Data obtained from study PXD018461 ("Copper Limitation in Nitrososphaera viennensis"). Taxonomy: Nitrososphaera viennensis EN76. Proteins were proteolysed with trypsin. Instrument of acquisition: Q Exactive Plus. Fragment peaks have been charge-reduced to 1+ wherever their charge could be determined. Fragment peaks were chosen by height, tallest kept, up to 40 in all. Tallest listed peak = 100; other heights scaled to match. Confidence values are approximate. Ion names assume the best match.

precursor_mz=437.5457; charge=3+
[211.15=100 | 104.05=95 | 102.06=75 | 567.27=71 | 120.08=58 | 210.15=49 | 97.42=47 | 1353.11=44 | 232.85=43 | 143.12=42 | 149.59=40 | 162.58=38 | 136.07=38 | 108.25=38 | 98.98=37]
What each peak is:
- y4, 567.27
- a2, 143.12
- imm E, 102.06
- imm M, 104.05
- imm F, 120.08
Assignment: GIMEALEMNFR
Estimated probability: 60%
Alternatives: none close
Neutral mass: 1309.615 Da